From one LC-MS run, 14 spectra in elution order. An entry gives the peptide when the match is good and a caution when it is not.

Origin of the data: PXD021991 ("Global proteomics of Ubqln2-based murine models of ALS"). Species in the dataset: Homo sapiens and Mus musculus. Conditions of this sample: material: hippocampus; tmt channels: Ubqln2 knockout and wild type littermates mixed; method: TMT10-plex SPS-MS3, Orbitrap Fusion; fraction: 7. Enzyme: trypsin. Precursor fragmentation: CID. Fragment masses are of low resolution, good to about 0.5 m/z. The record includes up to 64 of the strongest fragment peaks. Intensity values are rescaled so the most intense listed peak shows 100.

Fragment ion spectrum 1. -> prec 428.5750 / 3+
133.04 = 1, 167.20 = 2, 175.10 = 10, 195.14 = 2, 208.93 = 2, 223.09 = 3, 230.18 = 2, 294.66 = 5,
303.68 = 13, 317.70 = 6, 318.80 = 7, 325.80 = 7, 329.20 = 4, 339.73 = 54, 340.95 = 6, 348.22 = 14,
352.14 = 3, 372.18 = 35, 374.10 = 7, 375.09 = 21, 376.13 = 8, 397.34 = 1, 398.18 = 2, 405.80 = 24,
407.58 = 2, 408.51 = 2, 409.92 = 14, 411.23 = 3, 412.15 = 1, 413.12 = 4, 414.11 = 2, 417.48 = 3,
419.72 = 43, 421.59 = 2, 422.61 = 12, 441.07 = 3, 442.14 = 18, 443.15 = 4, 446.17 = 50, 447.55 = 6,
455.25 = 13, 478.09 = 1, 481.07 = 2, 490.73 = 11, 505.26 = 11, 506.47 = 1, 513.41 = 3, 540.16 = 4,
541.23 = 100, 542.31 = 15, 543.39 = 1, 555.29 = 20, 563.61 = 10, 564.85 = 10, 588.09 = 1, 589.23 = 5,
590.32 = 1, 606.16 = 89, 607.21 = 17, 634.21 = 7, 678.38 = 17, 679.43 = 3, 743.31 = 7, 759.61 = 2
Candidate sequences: {"(+229.16)-VIVHC(+57.02)AAER": "99%"}
Calculated monoisotopic mass: 1282.7019 Da | Mass error: +1.0 ppm | Termini: one end was not made by the enzyme
Fragment ions: 175.10 = y1 | 303.68 = y5++ | 329.20 = b1 | 339.73 = b4++ | 372.18 = y6++ | 375.09 = y3 | 376.13 = y3 13C | 419.72 = b5++ | 422.61 = prec-H2O+++ | 442.14 = b2 | 443.15 = b2 13C | 446.17 = y4 | 455.25 = b6++ | 490.73 = b7++ | 541.23 = b3 | 542.31 = b3 13C | 555.29 = b8++ | 606.16 = y5 | 607.21 = y5 13C | 678.38 = b4 | 679.43 = b4 13C | 743.31 = y6

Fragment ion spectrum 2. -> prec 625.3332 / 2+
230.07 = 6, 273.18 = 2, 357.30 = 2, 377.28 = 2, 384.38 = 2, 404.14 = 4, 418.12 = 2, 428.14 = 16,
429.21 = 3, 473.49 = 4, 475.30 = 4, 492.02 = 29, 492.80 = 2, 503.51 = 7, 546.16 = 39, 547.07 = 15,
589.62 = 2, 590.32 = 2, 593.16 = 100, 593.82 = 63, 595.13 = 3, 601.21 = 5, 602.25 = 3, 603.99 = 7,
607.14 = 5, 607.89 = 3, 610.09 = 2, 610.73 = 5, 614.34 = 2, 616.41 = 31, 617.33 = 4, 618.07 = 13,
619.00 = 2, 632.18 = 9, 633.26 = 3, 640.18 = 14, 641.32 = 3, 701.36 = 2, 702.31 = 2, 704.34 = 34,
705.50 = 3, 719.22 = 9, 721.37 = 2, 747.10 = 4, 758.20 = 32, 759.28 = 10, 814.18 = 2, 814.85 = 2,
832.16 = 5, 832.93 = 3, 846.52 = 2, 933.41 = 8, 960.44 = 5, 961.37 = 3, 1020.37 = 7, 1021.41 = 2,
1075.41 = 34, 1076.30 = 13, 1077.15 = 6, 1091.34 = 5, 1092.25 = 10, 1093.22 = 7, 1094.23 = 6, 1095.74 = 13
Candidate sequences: {"(+229.16)-SSVESLQN(+0.98)R": "90%", "(+229.16)-SSVESLQ(+0.98)NR": "5%"}
Calculated monoisotopic mass: 1248.6513 Da | Mass error: +0.4 ppm
Fragment ions, assuming the first: 404.14 = b2 | 418.12 = y3 | 475.30 = a3 | 601.21 = y5-NH3 | 614.34 = b4-H2O | 616.41 = prec-H2O++ | 618.07 = y5 | 619.00 = y5 13C | 632.18 = b4 | 633.26 = b4 13C | 701.36 = b5-H2O | 719.22 = b5 | 747.10 = y6 | 814.18 = b6-H2O | 933.41 = y8 | 960.44 = b7 | 961.37 = b7 13C | 1075.41 = b8 | 1076.30 = b8 13C

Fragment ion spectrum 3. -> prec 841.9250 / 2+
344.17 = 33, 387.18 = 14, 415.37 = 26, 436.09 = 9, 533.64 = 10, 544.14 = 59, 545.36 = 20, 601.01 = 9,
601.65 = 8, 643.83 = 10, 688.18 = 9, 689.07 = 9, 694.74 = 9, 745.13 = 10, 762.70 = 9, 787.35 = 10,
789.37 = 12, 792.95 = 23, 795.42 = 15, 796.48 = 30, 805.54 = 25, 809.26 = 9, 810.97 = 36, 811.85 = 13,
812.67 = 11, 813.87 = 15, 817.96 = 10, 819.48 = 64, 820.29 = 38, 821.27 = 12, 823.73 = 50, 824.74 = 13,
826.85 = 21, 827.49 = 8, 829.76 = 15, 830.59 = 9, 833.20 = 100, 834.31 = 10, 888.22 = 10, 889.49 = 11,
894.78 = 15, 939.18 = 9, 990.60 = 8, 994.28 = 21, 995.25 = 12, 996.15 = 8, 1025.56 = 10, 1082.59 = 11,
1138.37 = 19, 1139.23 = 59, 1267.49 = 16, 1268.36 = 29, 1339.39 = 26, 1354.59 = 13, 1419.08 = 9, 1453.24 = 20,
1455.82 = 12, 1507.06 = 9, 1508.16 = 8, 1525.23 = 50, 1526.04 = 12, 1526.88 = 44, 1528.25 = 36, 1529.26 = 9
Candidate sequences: {"(+229.16)-NAEGSTVTC(+57.02)TGSIR via the M+1 peak": "99%"}
Calculated monoisotopic mass: 1680.8304 Da
Fragment ions: 344.17 = b1 | 387.18 = a2 | 415.37 = b2 | 544.14 = b3 | 601.01 = b4 | 688.18 = b5 | 789.37 = b6 | 833.20 = prec-NH3++ | 888.22 = b7 | 994.28 = y9 | 995.25 = y9 13C | 1138.37 = y11 | 1267.49 = y12

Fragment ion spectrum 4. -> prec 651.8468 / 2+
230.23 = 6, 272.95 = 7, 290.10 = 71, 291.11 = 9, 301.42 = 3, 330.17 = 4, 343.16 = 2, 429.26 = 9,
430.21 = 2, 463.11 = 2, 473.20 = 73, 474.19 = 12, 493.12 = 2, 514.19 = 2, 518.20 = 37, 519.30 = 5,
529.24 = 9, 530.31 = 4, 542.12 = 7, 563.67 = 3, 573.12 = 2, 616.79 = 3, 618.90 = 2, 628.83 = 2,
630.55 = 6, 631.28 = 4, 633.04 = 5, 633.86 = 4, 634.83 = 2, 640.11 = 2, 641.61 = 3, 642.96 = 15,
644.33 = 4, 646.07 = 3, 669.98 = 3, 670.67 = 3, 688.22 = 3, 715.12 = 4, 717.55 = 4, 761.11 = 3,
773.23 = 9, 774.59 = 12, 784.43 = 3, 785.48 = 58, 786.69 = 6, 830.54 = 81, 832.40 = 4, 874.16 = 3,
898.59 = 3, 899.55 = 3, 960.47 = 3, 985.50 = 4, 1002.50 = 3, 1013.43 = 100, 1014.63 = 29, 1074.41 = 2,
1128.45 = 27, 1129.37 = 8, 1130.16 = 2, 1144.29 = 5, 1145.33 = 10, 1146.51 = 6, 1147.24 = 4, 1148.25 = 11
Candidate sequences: {"(+229.16)-AQLQDLN(+0.98)DR": "99%"}
Calculated monoisotopic mass: 1301.6778 Da | Mass error: +0.9 ppm
Fragment ions: 290.10 = y2 | 429.26 = b2 | 430.21 = b2 13C | 514.19 = a3 | 518.20 = y4 | 519.30 = y4 13C | 642.96 = prec-H2O++ | 785.48 = b5 | 898.59 = b6 | 1002.50 = y8 | 1013.43 = b7 | 1128.45 = b8 | 1129.37 = b8 13C

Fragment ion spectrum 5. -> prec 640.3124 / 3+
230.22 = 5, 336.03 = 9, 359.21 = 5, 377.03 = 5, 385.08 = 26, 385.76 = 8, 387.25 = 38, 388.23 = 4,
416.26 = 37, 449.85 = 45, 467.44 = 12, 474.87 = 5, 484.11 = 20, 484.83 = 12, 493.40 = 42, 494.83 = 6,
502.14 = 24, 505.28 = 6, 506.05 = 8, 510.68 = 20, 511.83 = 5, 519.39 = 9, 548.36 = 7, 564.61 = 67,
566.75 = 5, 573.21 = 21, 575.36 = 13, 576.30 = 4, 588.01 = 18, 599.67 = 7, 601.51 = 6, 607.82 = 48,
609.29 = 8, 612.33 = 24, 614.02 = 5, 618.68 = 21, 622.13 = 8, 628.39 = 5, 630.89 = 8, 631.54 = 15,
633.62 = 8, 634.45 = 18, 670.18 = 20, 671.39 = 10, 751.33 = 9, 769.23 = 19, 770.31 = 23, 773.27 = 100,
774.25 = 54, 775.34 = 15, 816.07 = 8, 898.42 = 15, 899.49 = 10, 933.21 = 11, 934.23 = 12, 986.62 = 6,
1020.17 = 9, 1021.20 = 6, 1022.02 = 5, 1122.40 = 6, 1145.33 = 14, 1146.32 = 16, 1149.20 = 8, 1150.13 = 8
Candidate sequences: {"(+229.16)-IQQAVESC(+57.02)PEEEGGR via the M+1 peak": "85%"}
Calculated monoisotopic mass: 1916.9101 Da
Fragment ions: 387.25 = y7++ | 449.85 = b6++ | 467.44 = y8++ | 484.11 = b7-H2O++ | 493.40 = b7++ | 510.68 = y9++ | 573.21 = b8++ | 575.36 = y10++ | 622.13 = b9++ | 670.18 = b4 | 751.33 = b5-H2O or b11++ | 769.23 = b5 | 773.27 = y7 | 774.25 = y7 13C | 898.42 = b6 | 899.49 = b6 13C | 933.21 = y8 | 1020.17 = y9 | 1021.20 = y9 13C | 1145.33 = b8 | 1149.20 = y10

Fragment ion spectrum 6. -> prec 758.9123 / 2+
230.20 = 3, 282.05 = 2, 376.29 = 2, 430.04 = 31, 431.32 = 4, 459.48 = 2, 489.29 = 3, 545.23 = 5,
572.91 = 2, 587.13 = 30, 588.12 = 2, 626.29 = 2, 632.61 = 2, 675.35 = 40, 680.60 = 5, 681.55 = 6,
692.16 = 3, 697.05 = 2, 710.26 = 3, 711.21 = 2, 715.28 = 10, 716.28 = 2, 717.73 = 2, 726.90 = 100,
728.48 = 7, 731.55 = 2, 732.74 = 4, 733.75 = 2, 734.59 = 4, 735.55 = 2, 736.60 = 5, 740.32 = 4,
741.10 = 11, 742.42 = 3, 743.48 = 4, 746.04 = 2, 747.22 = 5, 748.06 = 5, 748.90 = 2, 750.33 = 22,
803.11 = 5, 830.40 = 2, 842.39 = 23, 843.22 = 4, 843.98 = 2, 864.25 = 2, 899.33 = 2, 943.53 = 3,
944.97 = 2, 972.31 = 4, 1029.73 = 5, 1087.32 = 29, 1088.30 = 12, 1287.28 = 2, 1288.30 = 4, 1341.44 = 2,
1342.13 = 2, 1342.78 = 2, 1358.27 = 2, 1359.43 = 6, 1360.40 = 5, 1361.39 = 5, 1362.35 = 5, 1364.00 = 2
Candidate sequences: {"(+229.16)-TQTDSPLN(+0.98)GVVR": "25%"}
Fragment ions: 430.04 = y4 | 431.32 = a2 | 545.23 = y5 | 675.35 = b4 | 842.39 = y8 | 843.22 = y8 13C | 972.31 = b7 | 1087.32 = b8 | 1088.30 = b8 13C

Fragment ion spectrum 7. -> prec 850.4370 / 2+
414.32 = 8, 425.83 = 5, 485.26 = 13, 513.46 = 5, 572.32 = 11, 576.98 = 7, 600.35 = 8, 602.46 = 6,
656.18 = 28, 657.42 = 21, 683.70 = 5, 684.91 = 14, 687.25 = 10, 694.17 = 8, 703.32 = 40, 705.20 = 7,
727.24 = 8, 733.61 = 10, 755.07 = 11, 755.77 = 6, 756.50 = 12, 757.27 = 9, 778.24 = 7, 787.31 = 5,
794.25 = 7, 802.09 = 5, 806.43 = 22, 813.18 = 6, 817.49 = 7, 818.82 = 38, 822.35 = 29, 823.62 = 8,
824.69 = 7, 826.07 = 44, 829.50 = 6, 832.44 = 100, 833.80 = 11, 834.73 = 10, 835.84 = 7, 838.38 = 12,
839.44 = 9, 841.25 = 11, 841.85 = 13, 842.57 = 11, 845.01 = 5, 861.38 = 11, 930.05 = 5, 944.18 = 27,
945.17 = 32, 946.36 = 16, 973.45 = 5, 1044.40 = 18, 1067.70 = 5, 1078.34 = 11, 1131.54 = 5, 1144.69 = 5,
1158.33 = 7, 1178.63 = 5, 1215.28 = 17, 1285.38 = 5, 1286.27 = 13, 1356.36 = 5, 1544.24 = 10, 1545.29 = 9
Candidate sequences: {"(+229.16)-ALAGNVPC(+57.02)SPC(+57.02)PAR via the M+1 peak": "75%"}
Fragment ions: 414.32 = b2 | 485.26 = b3 | 600.35 = y5 | 656.18 = b5 | 687.25 = y6 | 727.24 = a6 | 755.07 = b6 | 944.18 = y8 | 1178.63 = b10-H2O | 1285.38 = y12 | 1356.36 = b11

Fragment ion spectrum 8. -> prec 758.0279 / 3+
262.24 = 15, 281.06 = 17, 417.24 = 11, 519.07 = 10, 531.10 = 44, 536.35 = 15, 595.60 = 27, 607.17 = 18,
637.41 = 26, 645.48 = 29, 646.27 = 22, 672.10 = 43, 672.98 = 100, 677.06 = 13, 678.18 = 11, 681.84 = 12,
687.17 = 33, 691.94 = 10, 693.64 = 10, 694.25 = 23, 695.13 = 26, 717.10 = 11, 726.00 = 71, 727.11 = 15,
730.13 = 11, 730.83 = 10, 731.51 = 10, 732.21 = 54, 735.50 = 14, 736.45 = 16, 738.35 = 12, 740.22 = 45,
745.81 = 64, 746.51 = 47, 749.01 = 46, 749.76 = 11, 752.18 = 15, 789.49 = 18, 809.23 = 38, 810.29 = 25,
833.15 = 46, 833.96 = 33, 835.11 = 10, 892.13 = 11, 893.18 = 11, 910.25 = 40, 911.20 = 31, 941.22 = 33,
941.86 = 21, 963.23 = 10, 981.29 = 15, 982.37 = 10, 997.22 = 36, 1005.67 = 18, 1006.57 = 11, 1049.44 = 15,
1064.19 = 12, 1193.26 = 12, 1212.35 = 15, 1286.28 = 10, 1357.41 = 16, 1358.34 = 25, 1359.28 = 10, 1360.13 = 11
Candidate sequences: {"(+229.16)-C(+57.02)SSIGVQVETATDSDTESR via the M+1 peak": "95%"}
Calculated monoisotopic mass: 2270.0535 Da
Fragment ions: 262.24 = y2 | 595.60 = b9++ | 607.17 = y5 | 694.25 = y6 | 732.21 = b12++ | 789.49 = b13++ | 809.23 = y7 | 810.29 = y7 13C | 833.15 = b14++ | 893.18 = y8-NH3 | 910.25 = y8 | 941.86 = y18++ | 981.29 = y9 | 982.37 = y9 13C | 1005.67 = b17++ | 1049.44 = b18++

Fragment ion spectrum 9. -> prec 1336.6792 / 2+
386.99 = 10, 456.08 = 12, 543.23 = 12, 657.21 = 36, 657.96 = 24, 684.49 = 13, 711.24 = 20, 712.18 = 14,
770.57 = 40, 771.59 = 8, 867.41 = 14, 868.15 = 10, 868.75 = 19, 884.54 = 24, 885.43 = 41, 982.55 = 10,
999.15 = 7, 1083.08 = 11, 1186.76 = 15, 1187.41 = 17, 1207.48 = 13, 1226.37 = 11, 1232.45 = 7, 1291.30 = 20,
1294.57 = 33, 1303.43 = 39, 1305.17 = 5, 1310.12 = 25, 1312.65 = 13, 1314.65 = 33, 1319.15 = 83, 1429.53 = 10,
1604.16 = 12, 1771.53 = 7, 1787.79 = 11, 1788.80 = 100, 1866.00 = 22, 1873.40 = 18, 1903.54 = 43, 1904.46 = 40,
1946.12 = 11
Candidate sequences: {"(+229.16)-NAQNINPSSSQNSQNFATYK(+229.16) via the M+1 peak": "90%"}
Calculated monoisotopic mass: 2670.3404 Da
Fragment ions: 386.99 = a2 | 543.23 = b3 | 657.21 = b4 | 711.24 = y4 | 770.57 = b5 | 771.59 = b5 13C | 867.41 = b6-NH3 | 884.54 = b6 | 885.43 = y14-H2O++ | 999.15 = y16-H2O++ | 1187.41 = y8 | 1429.53 = y10 | 1787.79 = y14

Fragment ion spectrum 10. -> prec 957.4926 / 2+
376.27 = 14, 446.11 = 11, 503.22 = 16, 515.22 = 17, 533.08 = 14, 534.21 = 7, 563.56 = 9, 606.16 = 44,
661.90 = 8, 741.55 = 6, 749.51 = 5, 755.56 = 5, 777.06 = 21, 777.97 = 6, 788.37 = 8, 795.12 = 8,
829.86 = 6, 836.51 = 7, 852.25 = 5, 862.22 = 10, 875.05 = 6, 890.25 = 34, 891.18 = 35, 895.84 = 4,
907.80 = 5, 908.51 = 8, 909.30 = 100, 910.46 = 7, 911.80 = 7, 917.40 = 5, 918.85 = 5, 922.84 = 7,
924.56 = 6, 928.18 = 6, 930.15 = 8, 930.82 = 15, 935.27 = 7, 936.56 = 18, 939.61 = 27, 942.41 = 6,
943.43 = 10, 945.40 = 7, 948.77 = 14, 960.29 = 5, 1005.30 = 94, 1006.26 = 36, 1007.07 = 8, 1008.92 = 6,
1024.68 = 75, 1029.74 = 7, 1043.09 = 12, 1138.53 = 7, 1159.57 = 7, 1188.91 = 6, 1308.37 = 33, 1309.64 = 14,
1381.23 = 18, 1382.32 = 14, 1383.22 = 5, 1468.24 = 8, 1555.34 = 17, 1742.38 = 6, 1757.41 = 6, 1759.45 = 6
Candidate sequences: {"(+229.16)-ESSPFIN(+0.98)STDTEK(+229.16)": "99%"}
Calculated monoisotopic mass: 1912.9671 Da | Mass error: +1.8 ppm
Fragment ions: 376.27 = y1 | 446.11 = b2 | 515.22 = b3-H2O | 533.08 = b3 | 534.21 = b3 13C | 606.16 = y3 | 777.06 = b5 | 777.97 = b5 13C | 862.22 = a6 | 890.25 = b6 | 909.30 = y6 | 910.46 = y6 13C | 1005.30 = b7 | 1006.26 = b7 13C | 1024.68 = y7 | 1308.37 = b10 | 1381.23 = y10 | 1382.32 = y10 13C | 1555.34 = y12

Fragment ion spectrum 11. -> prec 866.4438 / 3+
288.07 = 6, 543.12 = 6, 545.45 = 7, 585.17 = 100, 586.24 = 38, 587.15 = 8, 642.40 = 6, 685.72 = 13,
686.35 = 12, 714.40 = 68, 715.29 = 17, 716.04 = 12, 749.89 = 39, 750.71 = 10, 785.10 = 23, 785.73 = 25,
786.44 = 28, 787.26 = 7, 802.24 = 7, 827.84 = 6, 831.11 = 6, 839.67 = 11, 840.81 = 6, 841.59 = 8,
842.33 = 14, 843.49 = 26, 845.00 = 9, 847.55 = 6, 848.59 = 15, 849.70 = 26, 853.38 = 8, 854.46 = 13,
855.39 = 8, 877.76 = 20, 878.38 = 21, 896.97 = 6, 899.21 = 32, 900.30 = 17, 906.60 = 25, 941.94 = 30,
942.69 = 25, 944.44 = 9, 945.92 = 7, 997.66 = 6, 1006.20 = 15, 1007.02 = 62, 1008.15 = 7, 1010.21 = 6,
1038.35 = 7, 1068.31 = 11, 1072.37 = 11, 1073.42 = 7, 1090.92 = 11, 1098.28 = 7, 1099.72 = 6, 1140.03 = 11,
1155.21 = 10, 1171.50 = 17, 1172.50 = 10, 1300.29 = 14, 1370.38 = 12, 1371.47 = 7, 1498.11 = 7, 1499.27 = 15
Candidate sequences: {"(+229.16)-LGEDSAAAQVQAGAAQGGAEPAELR via the M+1 peak": "95%"}
Calculated monoisotopic mass: 2595.3092 Da
Fragment ions: 288.07 = y2 | 585.17 = y5 or y12++ | 685.72 = b12++ | 714.40 = y6 or b13++ | 749.89 = b14++ | 785.73 = b15++ | 802.24 = b6 | 842.33 = y8 | 849.70 = b16++ | 853.38 = y18-H2O++ | 878.38 = b17++ | 899.21 = y9 | 900.30 = y9 13C | 906.60 = b18++ | 941.94 = b19++ | 944.44 = b8 | 997.66 = b20-H2O++ | 1006.20 = b20++ | 1072.37 = b9 | 1073.42 = b9 13C | 1098.28 = y11 | 1155.21 = b23++ | 1171.50 = b10 | 1172.50 = b10 13C | 1370.38 = b12 | 1371.47 = b12 13C

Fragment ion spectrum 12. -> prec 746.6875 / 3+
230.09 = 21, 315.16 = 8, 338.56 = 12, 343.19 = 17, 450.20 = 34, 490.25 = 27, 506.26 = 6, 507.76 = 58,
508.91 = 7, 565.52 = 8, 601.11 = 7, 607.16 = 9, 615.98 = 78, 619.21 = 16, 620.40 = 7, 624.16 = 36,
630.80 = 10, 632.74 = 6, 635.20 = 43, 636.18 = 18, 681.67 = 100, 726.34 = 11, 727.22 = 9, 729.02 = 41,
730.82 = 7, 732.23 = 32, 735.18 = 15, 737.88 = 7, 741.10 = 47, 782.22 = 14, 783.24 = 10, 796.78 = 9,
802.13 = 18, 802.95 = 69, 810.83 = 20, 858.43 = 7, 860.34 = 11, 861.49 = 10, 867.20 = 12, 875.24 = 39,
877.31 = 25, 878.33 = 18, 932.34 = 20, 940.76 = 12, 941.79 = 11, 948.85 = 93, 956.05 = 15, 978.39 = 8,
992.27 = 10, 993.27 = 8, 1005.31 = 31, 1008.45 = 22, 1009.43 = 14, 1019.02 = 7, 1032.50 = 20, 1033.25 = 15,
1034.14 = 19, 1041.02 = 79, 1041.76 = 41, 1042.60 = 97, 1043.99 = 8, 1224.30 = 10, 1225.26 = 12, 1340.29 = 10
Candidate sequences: {"(+229.16)-IYEFPETDDEEENK(+229.16) and a sodium ion in place of a proton (+21.982 Da), position not fixed by the fragments": "90%"}
Fragment ions: 315.16 = a1 | 343.19 = b1 | 450.20 = y5++ | 490.25 = y2 | 506.26 = b2 | 507.76 = y6++ | 565.52 = y7++ | 601.11 = y3-H2O | 615.98 = y8++ | 619.21 = y3 | 620.40 = y3 13C | 635.20 = b3 | 636.18 = b3 13C | 729.02 = y10++ | 735.18 = b10++ | 782.22 = b4 | 810.83 = b11++ | 867.20 = y12++ | 875.24 = b12++ | 932.34 = b13++ | 948.85 = y13++ | 1008.45 = b6 | 1009.43 = b6 13C

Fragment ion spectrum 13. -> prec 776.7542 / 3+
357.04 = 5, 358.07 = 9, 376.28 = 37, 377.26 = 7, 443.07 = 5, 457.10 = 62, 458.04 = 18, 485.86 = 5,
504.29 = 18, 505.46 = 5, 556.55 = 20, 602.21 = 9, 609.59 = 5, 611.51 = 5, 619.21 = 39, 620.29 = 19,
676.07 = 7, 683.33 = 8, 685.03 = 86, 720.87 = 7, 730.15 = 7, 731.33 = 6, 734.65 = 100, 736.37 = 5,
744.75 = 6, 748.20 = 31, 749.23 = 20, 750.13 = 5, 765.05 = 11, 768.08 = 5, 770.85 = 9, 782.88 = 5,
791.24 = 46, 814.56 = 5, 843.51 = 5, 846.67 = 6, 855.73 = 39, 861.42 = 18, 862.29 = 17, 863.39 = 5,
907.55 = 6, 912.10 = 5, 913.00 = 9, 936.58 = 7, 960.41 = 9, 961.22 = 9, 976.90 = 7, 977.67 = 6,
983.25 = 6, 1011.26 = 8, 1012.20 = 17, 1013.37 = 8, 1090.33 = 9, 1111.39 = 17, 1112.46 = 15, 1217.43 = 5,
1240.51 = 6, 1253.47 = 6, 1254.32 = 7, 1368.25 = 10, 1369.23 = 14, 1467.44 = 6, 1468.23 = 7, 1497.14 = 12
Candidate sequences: {"(+229.16)-QVPEGGSQVQEVLEDQK(+229.16)": "99%"}
Calculated monoisotopic mass: 2327.2374 Da | Mass error: +1.4 ppm
Fragment ions: 358.07 = b1 | 376.28 = y1 | 377.26 = y1 13C | 457.10 = b2 | 458.04 = b2 13C | 504.29 = y2 | 505.46 = y2 13C | 556.55 = b9++ | 602.21 = y3-NH3 | 619.21 = y3 | 683.33 = b4 | 685.03 = b11++ | 730.15 = y4-H2O | 734.65 = b12++ | 748.20 = y4 | 770.85 = prec-H2O+++ | 791.24 = b13++ | 855.73 = b14++ | 861.42 = y5 | 913.00 = b15++ | 936.58 = y15++ | 960.41 = y6 | 1012.20 = b8 | 1013.37 = b8 13C | 1111.39 = b9 | 1112.46 = b9 13C | 1217.43 = y8 | 1467.44 = b12

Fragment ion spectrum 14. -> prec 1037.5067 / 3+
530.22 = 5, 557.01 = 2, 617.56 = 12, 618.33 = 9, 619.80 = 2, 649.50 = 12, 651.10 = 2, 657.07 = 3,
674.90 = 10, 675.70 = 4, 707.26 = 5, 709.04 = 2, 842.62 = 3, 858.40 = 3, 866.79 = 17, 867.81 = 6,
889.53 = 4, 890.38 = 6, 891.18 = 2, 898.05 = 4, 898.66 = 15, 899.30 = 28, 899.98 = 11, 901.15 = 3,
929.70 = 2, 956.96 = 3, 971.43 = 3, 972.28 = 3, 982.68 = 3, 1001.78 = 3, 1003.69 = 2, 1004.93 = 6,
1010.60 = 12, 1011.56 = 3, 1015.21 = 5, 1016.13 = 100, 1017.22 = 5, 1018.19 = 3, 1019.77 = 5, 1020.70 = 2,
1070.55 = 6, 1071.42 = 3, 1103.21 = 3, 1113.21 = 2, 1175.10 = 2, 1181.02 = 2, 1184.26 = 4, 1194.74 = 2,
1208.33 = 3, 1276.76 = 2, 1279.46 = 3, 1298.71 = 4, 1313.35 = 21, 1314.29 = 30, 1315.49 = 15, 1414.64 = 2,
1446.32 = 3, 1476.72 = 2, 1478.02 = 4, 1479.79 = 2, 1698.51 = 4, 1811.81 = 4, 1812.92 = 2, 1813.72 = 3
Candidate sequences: {"(+229.16)-ALAEEVEVQDGPNDDGEM(+15.99)FMRPGK(+229.16) via the M+2 peak": "30%", "(+229.16)-ALAEEVEVQDGPNDDGEMFM(+15.99)RPGK(+229.16) via the M+2 peak": "30%"}
Fragment ions, assuming the first: 530.22 = y3 | 649.50 = y9++ | 898.66 = y14++ | 899.30 = y22+++ | 971.43 = b7 | 1019.77 = y16++ | 1070.55 = b8 | 1071.42 = b8 13C | 1279.46 = y9-H2O | 1313.35 = b10 | 1811.81 = b15 | 1812.92 = b15 13C